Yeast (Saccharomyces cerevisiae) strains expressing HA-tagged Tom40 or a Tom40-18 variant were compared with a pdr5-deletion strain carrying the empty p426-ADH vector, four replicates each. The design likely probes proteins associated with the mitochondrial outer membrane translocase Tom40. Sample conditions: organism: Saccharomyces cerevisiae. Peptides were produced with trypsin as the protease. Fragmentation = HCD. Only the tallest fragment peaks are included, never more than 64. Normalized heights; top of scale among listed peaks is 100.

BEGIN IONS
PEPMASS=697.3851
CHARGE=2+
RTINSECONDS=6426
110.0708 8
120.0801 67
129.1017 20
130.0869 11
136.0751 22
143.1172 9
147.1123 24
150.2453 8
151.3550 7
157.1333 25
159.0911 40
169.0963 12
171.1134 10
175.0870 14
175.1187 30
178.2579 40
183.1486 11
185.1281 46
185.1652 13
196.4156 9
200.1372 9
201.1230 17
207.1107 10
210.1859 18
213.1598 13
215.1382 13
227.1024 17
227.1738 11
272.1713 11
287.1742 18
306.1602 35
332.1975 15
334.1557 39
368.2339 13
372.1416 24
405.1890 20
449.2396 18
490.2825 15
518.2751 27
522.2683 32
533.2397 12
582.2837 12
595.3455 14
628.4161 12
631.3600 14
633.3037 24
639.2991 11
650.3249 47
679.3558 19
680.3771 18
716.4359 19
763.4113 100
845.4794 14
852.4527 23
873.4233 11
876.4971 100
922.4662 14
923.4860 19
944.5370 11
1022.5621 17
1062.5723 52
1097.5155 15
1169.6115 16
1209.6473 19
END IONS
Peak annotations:
y1 147.1123
y4 522.2683
y5 650.3249
y6 763.4113
y7 876.4971
y8 1062.5723
y9 1209.6473
b2 185.1281
b3 332.1975
b4 518.2751
b5 631.3600
y1-H2O 129.1017
y1-NH3 130.0869
y5-NH3 633.3037
a2 157.1333
a4 490.2825
internal LL 227.1738
internal FW-CO 306.1602
internal FW 334.1557
internal AFW 405.1890
immonium F 120.0801
immonium W 159.0911
Call: LAFWLLQNNFK, high, 99%
Chemical formula: C69H100N16O15 | Calculated mass: 1392.7554 Da | Precursor error: +0.2 ppm | Share of listed intensity explained: 55% | Bond coverage: 7 of 10 | Precursor neutral mass: 1392.756 Da | Stretches of unproven order: L1-A2, N8-F10